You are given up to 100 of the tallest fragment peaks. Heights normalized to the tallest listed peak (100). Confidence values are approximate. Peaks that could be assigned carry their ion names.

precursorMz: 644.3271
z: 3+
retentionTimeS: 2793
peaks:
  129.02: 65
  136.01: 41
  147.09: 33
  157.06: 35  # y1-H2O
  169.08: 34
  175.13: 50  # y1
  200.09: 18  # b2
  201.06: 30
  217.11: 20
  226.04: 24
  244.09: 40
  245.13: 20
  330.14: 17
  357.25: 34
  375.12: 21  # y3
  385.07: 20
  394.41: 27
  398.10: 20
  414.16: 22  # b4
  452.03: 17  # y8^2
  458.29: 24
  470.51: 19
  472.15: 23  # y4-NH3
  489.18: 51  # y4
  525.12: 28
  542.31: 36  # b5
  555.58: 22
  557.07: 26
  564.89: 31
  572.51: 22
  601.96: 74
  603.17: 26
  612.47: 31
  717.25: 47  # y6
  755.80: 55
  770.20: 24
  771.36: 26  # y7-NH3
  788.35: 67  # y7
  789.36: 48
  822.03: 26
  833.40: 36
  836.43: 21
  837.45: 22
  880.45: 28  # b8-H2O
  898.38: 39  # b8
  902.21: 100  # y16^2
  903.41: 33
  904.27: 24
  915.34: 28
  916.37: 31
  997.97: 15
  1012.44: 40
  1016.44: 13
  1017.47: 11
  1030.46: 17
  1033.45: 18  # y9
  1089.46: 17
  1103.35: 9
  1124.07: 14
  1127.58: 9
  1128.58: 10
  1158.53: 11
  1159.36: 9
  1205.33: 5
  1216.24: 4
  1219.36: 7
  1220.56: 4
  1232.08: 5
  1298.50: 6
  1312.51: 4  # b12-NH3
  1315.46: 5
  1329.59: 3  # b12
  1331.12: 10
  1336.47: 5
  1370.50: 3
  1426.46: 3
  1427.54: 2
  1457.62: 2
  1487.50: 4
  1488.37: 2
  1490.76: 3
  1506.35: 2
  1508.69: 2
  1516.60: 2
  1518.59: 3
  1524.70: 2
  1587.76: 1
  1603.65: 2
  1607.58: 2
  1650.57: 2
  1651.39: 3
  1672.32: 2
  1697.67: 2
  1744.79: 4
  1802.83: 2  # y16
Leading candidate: KATLQIDQMNADLNAER [99%]
Modifications: none | Calculated monoisotopic mass: 1929.9578 Da | Mass error: +0.9 ppm | Intensity explained: 31% | Cleavages seen: 12 of 16 | Protein match: Myosin-9 (myh9.S, A0A1L8GGP5) | Taxon: Xenopus laevis | Measured neutral mass: 1929.959 Da

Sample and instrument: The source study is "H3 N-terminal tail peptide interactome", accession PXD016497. The sample derives from Xenopus laevis. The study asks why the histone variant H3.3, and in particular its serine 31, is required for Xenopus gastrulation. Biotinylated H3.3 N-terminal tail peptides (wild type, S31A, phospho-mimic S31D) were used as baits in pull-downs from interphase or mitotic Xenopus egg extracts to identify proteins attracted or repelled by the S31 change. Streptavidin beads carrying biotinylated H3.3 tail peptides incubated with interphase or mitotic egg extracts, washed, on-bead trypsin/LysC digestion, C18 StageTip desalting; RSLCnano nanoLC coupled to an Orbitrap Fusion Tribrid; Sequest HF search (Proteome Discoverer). Conditions of this sample: material: egg extract; extract: biotinylated H3.3 N-terminal tail peptide pull-down, streptavidin beads. The digest was prepared with trypsin. The experiment used HCD for fragmentation. Fragment m/z values are accurate only to about 0.5.